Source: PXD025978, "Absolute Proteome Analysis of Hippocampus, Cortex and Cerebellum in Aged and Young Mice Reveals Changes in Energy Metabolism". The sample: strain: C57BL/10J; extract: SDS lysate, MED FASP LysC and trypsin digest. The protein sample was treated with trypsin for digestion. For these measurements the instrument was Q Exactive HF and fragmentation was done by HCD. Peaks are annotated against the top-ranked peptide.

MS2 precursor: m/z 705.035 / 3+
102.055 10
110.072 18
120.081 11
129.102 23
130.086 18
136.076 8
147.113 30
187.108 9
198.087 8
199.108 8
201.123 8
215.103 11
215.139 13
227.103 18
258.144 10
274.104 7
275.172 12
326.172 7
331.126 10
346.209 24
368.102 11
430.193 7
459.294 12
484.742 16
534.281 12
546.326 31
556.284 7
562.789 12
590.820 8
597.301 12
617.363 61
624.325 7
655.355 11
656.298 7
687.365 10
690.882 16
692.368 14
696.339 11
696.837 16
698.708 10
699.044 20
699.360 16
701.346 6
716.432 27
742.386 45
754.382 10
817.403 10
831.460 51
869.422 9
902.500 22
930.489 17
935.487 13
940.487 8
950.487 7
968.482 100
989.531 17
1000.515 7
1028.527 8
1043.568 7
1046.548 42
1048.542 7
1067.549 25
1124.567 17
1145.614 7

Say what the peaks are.
imm E	102.055
y_1-H2O	129.102
y_1-NH3	130.086
y_1	147.113
a_2	187.108
PE-CO internal	199.108
SI internal	201.123
b_2	215.103
PE internal	227.103
y_2-NH3	258.144
SAD internal	274.104
y_2	275.172
PEV internal	326.172
GSAD internal	331.126
y_3	346.209
y_4	459.294
b_9(2+)	484.742
b_10(2+)	534.281
y_5	546.326
b_5	556.284
b_11(2+)	562.789
b_12-H2O(2+)	597.301
y_6	617.363
b_6	655.355
prec-NH3(3+)	699.360
y_7	716.432
b_7	742.386
y_8	831.460
y_9	902.500
a_9	940.487
b_9	968.482
y_10	989.531
y_11	1046.548
b_10	1067.549
b_11	1124.567
y_12	1145.614

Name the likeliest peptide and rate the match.
#1 VDNARVSPEVGSADVASIAQK, probability 0.99

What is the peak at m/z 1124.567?
The ion b_11 accounts for m/z 1124.567: the first 11 residues (VDNARVSPEVG), charge 1+.

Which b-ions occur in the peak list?
b2, b5, b6, b7, b9, b10 and b11.